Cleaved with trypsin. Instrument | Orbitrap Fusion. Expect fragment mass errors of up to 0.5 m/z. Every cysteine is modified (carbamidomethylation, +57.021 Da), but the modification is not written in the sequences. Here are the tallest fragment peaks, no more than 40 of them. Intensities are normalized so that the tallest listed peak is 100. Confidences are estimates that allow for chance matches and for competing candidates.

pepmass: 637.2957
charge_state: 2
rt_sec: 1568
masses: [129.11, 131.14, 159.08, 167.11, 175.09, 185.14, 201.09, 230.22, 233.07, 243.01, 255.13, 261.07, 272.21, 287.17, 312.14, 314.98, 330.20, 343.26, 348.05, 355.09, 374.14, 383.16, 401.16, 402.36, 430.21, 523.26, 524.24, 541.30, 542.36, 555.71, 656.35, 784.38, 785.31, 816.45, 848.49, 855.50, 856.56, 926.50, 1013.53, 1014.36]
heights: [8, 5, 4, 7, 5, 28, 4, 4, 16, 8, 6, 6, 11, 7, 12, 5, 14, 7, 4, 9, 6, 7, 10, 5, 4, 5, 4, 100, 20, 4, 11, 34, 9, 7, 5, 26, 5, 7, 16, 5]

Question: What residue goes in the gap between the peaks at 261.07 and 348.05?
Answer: The gap equals 86.98 and corresponds to serine (S), which has a residue mass of 87.03.

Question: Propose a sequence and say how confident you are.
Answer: {"EMSAAGADPTAPR": 0.99}

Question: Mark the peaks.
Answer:
175.09,y1
233.07,a2
243.01,b2-H2O
255.13,y2-NH3
261.07,b2
272.21,y2
330.20,b3-H2O
343.26,y3
348.05,b3
401.16,b4-H2O
523.26,y5-H2O
541.30,y5
542.36,y5 M+1
656.35,y6
784.38,y8
785.31,y8 M+1
855.50,y9
856.56,y9 M+1
926.50,y10
1013.53,y11
1014.36,y11 M+1